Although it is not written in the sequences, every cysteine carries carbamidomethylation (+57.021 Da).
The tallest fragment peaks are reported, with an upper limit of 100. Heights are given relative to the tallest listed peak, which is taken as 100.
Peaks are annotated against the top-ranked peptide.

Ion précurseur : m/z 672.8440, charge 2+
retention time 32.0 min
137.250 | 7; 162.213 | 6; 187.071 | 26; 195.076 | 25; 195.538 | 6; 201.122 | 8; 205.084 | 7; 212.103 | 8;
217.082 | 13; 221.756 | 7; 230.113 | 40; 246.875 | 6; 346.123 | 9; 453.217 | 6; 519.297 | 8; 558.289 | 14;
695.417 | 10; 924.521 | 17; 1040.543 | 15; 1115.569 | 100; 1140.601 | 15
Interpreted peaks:
- 205.084: y2 +EG
- 453.217: y8++
- 1115.569: y10 +PL
- 558.289: y10++
- 230.113: b2 +TQ
- 924.521: b8
- 1140.601: b10 +SE
- 187.071: y2-H2O
- 212.103: b2-H2O
- 201.122: internal TV
- 217.082: internal SE
- 346.123: internal SEE
- 695.417: internal PLRQTV
Potential peptides:
1. TQPLRQTVSEEG (85%)
2. another sequence or form (15%)
Molecular formula: C55H93N17O22
Calculated monoisotopic mass: 1343.6681 Da
Mass error: +4.0 ppm
Intensity explained: 77%
Cleavages seen: 4 of 11
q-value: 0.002
Source protein: Gremlin-2 (Grem2, O88273)
Peptide ends: one end was not made by the enzyme
Order taken from the database: T1-Q2, P3-L4, R5-V8, S9-E10, E11-G12

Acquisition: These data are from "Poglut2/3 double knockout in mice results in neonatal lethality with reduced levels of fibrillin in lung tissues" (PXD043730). The origin of the sample is Mus musculus. Proteolysis: trypsin. Tandem mass spectra were obtained on Q Exactive by means of HCD fragmentation.